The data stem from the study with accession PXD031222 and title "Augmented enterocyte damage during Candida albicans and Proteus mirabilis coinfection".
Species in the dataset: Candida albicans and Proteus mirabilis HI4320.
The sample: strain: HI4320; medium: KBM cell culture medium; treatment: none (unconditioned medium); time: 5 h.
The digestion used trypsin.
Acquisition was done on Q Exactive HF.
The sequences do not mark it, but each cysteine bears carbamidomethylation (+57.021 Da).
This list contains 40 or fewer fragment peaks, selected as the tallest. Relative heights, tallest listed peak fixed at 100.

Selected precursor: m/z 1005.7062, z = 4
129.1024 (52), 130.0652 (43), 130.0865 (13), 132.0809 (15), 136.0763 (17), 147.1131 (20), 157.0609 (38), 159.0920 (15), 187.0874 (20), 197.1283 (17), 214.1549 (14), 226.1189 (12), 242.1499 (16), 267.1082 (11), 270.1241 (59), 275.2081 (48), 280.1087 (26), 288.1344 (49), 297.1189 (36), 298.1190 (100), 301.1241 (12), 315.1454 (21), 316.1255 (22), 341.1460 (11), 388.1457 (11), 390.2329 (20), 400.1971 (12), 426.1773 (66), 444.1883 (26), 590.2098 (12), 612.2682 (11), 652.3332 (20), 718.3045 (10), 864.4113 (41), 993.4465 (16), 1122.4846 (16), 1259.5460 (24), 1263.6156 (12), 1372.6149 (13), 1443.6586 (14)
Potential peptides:
#1 EWQLSDNAAYVHYCPNETIDGIAIHEEPDFDDKK (fairly confident)
Monoisotopic mass: 4018.7956 Da | Precursor error: +0.0 ppm | Share of listed intensity explained: 70% | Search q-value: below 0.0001 | Organism: Proteus mirabilis | Precursor neutral mass: 4018.796 Da | Order taken from the database: E1-W2, L4-I22, P28-D29, F30-D31
Marked peaks: y(1) +K 147.11; y(2) +K 275.21; y(3) +D 390.23; y(5) +FD 652.33; y(7) +PD 864.41; y(8) +E 993.45; y(9) +E 1122.48; y(10) +H 1259.55; y(11) +I 1372.61; y(12) +A 1443.66; b(2) +EW 316.13; b(3) +Q 444.19; y(1)-H2O 129.10; y(1)-NH3 130.09; b(2)-H2O 298.12; b(3)-H2O 426.18; a(2) 288.13; QL-CO internal 214.15; QL internal 242.15; HE internal 267.11; WQ internal 315.15; PNE internal 341.15; SDNA internal 388.15; YVH internal 400.20; PDFDD internal 590.21; PDFDDK internal 718.30; Imm-Y 136.08; Imm-W 159.09